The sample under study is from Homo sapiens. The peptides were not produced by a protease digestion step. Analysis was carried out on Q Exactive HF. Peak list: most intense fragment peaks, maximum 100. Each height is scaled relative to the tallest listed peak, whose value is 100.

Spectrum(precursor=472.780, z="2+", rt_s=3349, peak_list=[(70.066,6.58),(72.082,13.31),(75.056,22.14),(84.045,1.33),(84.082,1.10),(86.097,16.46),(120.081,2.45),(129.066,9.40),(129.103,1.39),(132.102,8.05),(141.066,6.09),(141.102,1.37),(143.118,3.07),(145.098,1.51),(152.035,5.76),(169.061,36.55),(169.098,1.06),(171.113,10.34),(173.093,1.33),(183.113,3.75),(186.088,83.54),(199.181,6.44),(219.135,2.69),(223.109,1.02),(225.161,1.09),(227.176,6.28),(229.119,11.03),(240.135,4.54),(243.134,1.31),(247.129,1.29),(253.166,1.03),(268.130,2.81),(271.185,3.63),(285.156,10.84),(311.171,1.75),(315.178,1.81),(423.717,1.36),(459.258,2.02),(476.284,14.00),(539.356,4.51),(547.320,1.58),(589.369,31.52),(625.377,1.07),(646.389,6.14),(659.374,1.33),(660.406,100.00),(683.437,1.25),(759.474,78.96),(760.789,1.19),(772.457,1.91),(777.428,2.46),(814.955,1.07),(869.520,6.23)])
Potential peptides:
1) GQVALRTSL	99%
Mods: none
Elemental formula: C40H73N13O13
Calculated monoisotopic mass: 943.5451 Da
Neutral mass: 943.545 Da
Peaks accounted for: immonium V 72.082, immonium Q-NH3 84.045, immonium L/I 86.097, y1 132.102, internal VA-CO 143.118, b2-NH3 169.061, internal VA 171.113, b2 186.088, y2 219.135, b3-NH3 268.130, b3 285.156, y4-NH3 459.258, y4 476.284, y5 589.369, b6 625.377, y6 660.406, y7 759.474, y8-H2O 869.520